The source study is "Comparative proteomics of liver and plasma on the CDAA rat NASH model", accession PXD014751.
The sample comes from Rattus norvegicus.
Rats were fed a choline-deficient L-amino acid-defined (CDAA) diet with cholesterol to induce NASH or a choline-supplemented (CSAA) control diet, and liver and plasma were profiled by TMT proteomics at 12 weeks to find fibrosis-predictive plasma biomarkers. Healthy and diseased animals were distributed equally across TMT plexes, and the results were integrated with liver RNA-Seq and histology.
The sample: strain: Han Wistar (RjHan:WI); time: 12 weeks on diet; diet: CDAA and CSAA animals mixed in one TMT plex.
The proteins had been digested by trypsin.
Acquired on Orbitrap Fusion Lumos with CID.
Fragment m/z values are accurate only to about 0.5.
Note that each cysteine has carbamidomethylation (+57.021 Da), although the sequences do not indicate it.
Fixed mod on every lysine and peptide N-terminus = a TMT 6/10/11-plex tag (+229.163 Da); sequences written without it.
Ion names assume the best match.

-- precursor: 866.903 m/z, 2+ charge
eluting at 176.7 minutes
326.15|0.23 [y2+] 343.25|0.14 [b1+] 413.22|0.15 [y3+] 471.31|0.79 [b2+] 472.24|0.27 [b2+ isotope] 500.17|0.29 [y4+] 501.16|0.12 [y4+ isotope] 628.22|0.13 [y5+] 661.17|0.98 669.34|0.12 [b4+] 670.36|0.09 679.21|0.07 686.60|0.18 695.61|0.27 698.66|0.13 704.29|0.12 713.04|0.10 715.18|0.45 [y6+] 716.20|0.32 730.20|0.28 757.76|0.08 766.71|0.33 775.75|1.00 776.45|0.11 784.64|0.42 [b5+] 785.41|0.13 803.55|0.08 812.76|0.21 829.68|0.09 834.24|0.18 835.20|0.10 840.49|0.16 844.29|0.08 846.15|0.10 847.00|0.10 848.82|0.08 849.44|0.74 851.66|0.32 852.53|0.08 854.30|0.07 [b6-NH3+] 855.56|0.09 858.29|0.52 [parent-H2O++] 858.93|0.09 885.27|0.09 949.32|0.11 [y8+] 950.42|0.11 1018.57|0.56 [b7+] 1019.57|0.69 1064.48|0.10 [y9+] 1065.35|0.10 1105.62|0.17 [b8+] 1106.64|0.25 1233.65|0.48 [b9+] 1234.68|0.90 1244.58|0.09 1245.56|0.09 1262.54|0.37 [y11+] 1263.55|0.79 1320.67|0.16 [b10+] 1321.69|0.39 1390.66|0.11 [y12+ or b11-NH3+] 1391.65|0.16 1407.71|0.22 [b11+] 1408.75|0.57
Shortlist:
  LQPTDSFSQSSCF (confident, 99%)
Intensity explained: 35%
Cleavages seen: 9 of 12
Observed mass: 1731.791 Da